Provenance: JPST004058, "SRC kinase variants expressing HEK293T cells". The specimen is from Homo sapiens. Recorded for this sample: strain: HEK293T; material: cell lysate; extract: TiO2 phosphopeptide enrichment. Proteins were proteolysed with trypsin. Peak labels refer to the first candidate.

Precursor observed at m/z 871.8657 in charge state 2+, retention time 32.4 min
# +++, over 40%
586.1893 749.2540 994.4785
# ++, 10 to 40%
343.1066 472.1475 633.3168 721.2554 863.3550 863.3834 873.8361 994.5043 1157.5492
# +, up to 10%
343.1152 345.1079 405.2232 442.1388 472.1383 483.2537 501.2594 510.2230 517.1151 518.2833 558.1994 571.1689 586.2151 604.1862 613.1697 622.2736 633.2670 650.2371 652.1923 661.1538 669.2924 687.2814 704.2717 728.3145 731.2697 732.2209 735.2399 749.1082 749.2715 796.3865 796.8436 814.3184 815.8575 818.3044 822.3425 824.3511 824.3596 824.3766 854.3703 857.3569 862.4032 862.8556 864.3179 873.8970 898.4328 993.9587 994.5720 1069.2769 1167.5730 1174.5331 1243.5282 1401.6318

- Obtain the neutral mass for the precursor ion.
  1741.717 Da = 2 × (m/z − 1.00728).

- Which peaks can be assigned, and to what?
  343.1066	b(2)
472.1475	b(3)
501.2594	y(4)-NH3
518.2833	y(4)
558.1994	a(4)
586.1893	b(4)
633.3168	y(5)
721.2554	a(5)
732.2209	b(5)-NH3
749.2540	b(5)
796.3865	y(6)
822.3425	y(12) 2+
862.8556	precursor-H2O 2+
863.3550	precursor-NH3 2+
994.4785	y(8)
1157.5492	y(9)

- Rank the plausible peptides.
  VY(+79.97)ENYPTYDLTER
Est. probability: 0.99
Close rivals: nothing close

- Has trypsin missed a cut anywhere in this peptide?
  No missed sites.